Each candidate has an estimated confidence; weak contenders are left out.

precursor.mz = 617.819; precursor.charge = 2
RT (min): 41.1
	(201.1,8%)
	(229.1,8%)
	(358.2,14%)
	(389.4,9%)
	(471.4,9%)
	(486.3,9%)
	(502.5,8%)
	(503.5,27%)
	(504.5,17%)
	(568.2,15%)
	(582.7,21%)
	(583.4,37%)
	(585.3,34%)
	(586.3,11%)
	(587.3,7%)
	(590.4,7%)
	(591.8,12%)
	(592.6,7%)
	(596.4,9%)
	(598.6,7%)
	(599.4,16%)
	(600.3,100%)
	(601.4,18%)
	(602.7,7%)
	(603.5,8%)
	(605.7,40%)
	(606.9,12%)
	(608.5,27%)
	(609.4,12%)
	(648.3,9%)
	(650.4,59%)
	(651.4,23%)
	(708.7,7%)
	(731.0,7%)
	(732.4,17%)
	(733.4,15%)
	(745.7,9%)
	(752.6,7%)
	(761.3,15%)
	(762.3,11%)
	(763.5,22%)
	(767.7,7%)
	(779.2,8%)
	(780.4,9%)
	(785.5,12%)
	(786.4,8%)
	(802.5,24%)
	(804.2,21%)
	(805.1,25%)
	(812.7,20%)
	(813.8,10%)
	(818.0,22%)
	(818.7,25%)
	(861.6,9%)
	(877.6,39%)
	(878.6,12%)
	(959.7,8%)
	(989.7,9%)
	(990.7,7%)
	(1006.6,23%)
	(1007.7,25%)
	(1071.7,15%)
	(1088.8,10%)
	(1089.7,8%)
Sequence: DLENLFNLEK (confidence 99%)
Theoretical neutral mass: 1233.6241 Da | Matched intensity: 32% | Backbone bonds with an ion: 7 of 9 | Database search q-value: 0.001 | Measured neutral mass: 1233.623 Da | Specificity: one end was not made by the enzyme | Order not shown by the fragments: D1-L2, E9-K10
Labelled peaks:
201.1 a2
229.1 b2
358.2 b3
389.4 y3
486.3 y4-NH3
503.5 y4
568.2 b5-NH3
585.3 b5
586.3 b5 iso1
650.4 y5
651.4 y5 iso1
732.4 b6
763.5 y6
877.6 y7
878.6 y7 iso1
959.7 b8
1006.6 y8

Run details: Organisms in this study: Mycoplasmoides genitalium G37 and Mycoplasma mycoides subsp. capri str. GM12. The sample: strain: JCVI-Syn3A; material: membrane-enriched cell fraction; genotype: synthetic minimal genome; medium: SP4 medium with 3 mg/mL maltose; time: stationary phase; extract: trypsin/Lys-C digest, C18 cleanup. The digest was prepared with trypsin. The instrument in this experiment was LTQ Orbitrap Velos Pro. Low-resolution MS/MS; allow 0.5 m/z on fragment masses.